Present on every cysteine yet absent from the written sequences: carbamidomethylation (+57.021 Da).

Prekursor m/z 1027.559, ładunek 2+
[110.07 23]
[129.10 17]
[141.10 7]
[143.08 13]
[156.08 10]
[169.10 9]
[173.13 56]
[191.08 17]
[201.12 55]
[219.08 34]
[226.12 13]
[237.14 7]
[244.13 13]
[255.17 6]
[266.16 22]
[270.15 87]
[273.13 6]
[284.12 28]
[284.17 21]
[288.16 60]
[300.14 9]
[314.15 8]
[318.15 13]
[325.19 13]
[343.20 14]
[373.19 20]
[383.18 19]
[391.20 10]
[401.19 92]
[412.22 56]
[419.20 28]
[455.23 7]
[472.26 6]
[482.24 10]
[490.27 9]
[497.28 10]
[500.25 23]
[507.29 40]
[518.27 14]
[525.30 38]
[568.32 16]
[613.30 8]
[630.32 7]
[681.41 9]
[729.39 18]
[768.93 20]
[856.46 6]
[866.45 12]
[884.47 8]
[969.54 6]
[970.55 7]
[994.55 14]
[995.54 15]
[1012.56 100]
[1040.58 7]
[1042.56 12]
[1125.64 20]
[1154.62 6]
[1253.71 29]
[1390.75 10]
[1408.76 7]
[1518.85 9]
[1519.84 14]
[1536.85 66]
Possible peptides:
1. TVSMVPADKLPSFLANVHK	near certain
Backbone bonds with an ion: 10 of 18
Neutral mass: 2053.103 Da
Residues the ladder does not order: T1-V2, P6-K9, P11-F13, N16-V17, H18-K19
Ion assignments: Imm-H at 110.07, y(1)-H2O at 129.10, int. PA-CO at 141.10, int. PA at 169.10, a(2) at 173.13, int. SM-CO at 191.08, b(2) at 201.12, int. SM at 219.08, int. VH at 237.14, int. DK at 244.13, y(2)-H2O at 266.16, b(3)-H2O at 270.15, int. PAD at 284.12, y(2) at 284.17, b(3) at 288.16, int. VSM-H2O at 300.14, int. VSM at 318.15, a(4) at 391.20, b(4)-H2O at 401.19, int. PADK at 412.22, b(4) at 419.20, a(5) at 490.27, y(4) at 497.28, b(5)-H2O at 500.25, b(5) at 518.27, int. PADKL at 525.30, y(5) at 568.32, int. PSFLAN at 630.32, y(6) at 681.41, y(14)(2+) at 768.93, y(9)-H2O at 994.55, y(9) at 1012.56, b(10) at 1042.56, y(10) at 1125.64, y(14)-H2O at 1518.85, y(14)-H2O iso1 at 1519.84, y(14) at 1536.85

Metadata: The sample analysed here came from Homo sapiens. MS2 fragmentation method: HCD.